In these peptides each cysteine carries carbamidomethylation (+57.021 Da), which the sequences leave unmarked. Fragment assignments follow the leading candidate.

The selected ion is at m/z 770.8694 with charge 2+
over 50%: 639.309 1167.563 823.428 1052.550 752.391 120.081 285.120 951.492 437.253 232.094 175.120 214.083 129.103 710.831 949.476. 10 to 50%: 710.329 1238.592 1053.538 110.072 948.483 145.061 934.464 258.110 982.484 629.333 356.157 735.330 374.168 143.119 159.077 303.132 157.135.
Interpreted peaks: y1 (175.120), y3 (437.253), y5 (639.309), y6 (752.391), y7 (823.428), y8 (951.492), y9 (1052.550), y10 (1167.563), y11 (1238.592), b2 (145.061), b3 (232.094), b4 (303.132), b5 (374.168), y8-NH3 (934.464), b3-H2O (214.083), b4-H2O (285.120), b5-H2O (356.157), SA internal (159.077), AAD internal (258.110)
Match: SGSAADTQAISDYVR
Estimated probability: 0.99
Chemical formula: C63H101N19O26 | Calculated monoisotopic mass: 1539.7165 Da | Cleavages seen: 11 of 14 | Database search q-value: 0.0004 | Taxon: Dictyostelium discoideum | Neutral mass: 1539.724 Da

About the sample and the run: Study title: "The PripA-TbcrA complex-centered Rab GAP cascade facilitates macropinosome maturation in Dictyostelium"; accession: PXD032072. Organism: Dictyostelium discoideum. Proteins were subjected to digestion with trypsin. Acquisition: HCD on Q Exactive.